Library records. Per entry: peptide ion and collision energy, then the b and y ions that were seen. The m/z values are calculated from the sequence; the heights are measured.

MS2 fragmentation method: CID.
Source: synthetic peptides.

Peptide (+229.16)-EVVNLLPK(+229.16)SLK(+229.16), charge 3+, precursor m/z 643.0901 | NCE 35
359.21 170 b1
376.28 110 y1
458.28 170 b2
467.33 10 y4(2+)
489.36 50 y2
515.85 999 y5(2+)
557.35 150 b3
572.40 270 y6(2+)
576.39 150 y3
628.94 120 y7(2+)
671.39 320 b4
676.44 120 b8(2+)
685.96 200 y8(2+)
719.96 130 b9(2+)
735.49 260 y9(2+)
776.50 130 b10(2+)
784.48 589 b5
897.56 390 b6
933.65 30 y4
1030.70 450 y5
1143.79 30 y6

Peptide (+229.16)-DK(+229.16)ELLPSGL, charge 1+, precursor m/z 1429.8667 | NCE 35
702.46 40 b2
831.50 190 b3
944.58 420 b4
1057.67 999 b5
1085.68 200 y8
1154.72 20 b6
1241.75 40 b7
1298.77 40 b8

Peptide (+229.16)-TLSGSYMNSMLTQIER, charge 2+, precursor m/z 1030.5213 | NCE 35
304.16 21 y2
331.22 312 b1
417.25 187 y3
444.30 479 b2
531.33 603 b3
545.30 187 y4
546.28 62 y9(2+)
588.36 395 b4
611.80 42 y10(2+)
646.35 375 y5
675.39 603 b5
736.85 104 y12(2+)
759.44 375 y6
765.36 416 y13(2+)
838.45 645 b6
865.42 146 y15(2+)
890.48 312 y7
969.49 853 b7
977.51 520 y8
1083.53 500 b8
1091.55 645 y9
1170.57 541 b9
1222.59 687 y10
1301.61 520 b10
1385.66 583 y11
1414.69 541 b11
1472.69 333 y12
1515.74 187 b12
1529.71 770 y13
1616.74 999 y14
1643.80 104 b13
1729.82 520 y15
1756.88 146 b14
1885.92 603 b15

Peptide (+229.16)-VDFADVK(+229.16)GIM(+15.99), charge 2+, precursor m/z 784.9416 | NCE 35
329.24 210 b1
444.27 649 b2
489.78 10 y7(2+)
563.31 60 y8(2+)
591.33 140 b3
617.37 500 b7(2+)
620.83 20 y9(2+)
645.88 320 b8(2+)
662.37 140 b4
693.42 100 y4
702.42 999 b9(2+)
777.40 440 b5
792.49 190 y5
876.47 120 b6
907.51 70 y6
978.55 70 y7
1125.62 260 y8
1240.64 110 y9

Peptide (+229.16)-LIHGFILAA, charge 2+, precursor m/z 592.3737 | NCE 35
274.18 10 y3
325.71 30 b4(2+)
343.25 10 b1
399.25 230 b5(2+)
456.34 889 b2
512.33 969 b7(2+)
534.33 50 y5
547.85 999 b8(2+)
650.42 10 b4
797.49 60 b5
910.57 60 b6

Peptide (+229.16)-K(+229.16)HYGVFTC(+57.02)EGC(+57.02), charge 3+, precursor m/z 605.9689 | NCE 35
179.05 50 y1
236.07 90 y2
362.75 20 b2(2+)
365.11 20 y3
444.28 20 b3(2+)
472.79 20 b4(2+)
522.32 120 b5(2+)
525.14 30 y4
587.43 20 b1
595.86 130 b6(2+)
626.19 20 y5
646.38 150 b7(2+)
726.40 200 b8(2+)
773.26 30 y6
790.92 999 b9(2+)
819.43 979 b10(2+)

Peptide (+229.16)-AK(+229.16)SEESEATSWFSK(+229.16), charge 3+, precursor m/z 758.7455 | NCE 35
329.74 10 b2(2+)
376.28 100 y1
437.77 90 b4(2+)
463.31 340 y2
502.29 140 b5(2+)
545.81 70 b6(2+)
610.38 999 y3
645.85 480 b8(2+)
658.47 20 b2
696.37 280 b9(2+)
739.89 420 b10(2+)
796.46 300 y4
832.93 170 b11(2+)
874.54 20 b4
883.49 260 y5
906.46 220 b12(2+)
949.98 90 b13(2+)
984.54 170 y6
987.51 20 y13(2+)
1003.58 30 b5
1055.57 100 y7
1090.61 10 b6
1219.66 30 b7
1271.65 40 y9
1290.69 30 b8
1391.74 20 b9

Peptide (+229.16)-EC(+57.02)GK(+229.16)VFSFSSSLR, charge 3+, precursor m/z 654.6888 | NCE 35
288.20 38 y2
359.21 179 b1
375.24 26 y3
462.27 64 y4
467.27 487 b4(2+)
515.27 26 y9(2+)
516.80 653 b5(2+)
519.24 115 b2
549.30 128 y5
576.26 307 b3
590.33 717 b6(2+)
633.85 819 b7(2+)
693.90 192 y10(2+)
696.37 166 y6
707.38 397 b8(2+)
722.41 243 y11(2+)
750.90 359 b9(2+)
783.40 371 y7
794.42 500 b10(2+)
802.43 935 y12(2+)
837.93 628 b11(2+)
894.47 999 b12(2+)
930.47 359 y8
933.52 26 b4
1029.54 128 y9
1032.59 13 b5

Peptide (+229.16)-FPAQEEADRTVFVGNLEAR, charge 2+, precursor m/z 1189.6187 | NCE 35
377.24 70 b1
545.33 10 b3
602.33 20 y5
659.35 40 y6
673.39 50 b4
724.39 30 y13(2+)
758.42 50 y7
788.91 50 y14(2+)
802.43 120 b5
810.91 30 b12(2+)
853.43 20 y15(2+)
860.45 20 b13(2+)
888.96 30 b14(2+)
905.48 80 y8
917.46 20 y16(2+)
931.47 140 b6
945.98 20 b15(2+)
952.98 10 y17(2+)
1001.50 170 y18(2+)
1002.51 100 b7
1004.55 50 y9
1067.04 110 b17(2+)
1102.56 180 b18(2+)
1105.60 240 y10
1117.54 999 b8
1261.70 659 y11
1273.64 50 b9
1374.69 20 b10
1376.73 20 y12
1447.77 80 y13
1473.75 40 b11
1576.81 50 y14
1620.82 40 b12
1705.85 10 y15
1719.89 40 b13
1776.91 30 b14
1890.95 30 b15

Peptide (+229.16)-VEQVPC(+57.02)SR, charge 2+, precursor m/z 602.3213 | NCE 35
175.12 20 y1
262.15 50 y2
329.24 210 b1
422.18 20 y3
458.28 370 b2
519.23 450 y4
586.34 599 b3
618.30 130 y5
685.41 999 b4
746.36 350 y6
782.46 10 b5
875.40 480 y7
942.49 100 b6
1029.52 90 b7

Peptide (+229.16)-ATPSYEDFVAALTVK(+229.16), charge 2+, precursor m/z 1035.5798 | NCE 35
301.21 70 b1
376.28 340 y1
402.26 320 b2
475.34 210 y2
576.39 410 y3
586.34 90 b4
689.48 290 y4
742.91 20 y11(2+)
749.40 130 b5
760.51 350 y5
831.55 549 y6
834.96 20 y13(2+)
878.45 220 b6
885.48 30 y14(2+)
930.62 200 y7
993.47 999 b7
1077.69 759 y8
1140.54 340 b8
1192.71 240 y9
1239.61 410 b9
1310.65 330 b10
1321.76 170 y10
1381.68 320 b11
1484.82 80 y11
1494.77 280 b12
1571.85 50 y12
1595.82 90 b13
1668.90 569 y13
1694.88 30 b14
1769.95 120 y14

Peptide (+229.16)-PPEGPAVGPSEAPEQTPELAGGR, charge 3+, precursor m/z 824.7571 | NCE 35
289.16 62 y3
360.20 94 y4
424.28 94 b2
473.28 125 y5
529.27 31 y10(2+)
553.32 62 b3
577.79 937 y11(2+)
602.33 187 y6
610.34 94 b4
613.31 500 y12(2+)
677.83 156 y13(2+)
699.38 718 y7
707.39 156 b5
721.35 125 y14(2+)
769.88 187 y15(2+)
778.43 500 b6
798.39 562 y16(2+)
800.43 531 y8
847.92 187 y17(2+)
877.50 999 b7
883.44 62 y18(2+)
928.48 156 y9
931.97 219 y19(2+)
934.52 406 b8
960.48 125 y20(2+)
1031.57 31 b9
1057.53 219 y10
1073.52 31 y22(2+)
1118.60 62 b10
1154.58 843 y11
1225.62 125 y12
1247.65 219 b11
1318.68 500 b12
1773.89 62 b16

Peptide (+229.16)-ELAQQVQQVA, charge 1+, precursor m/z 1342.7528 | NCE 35
472.30 30 b2
543.33 50 b3
671.39 90 b4
799.45 280 b5
800.43 10 y7
898.52 350 b6
1026.58 270 b7
1154.64 529 b8
1253.71 999 b9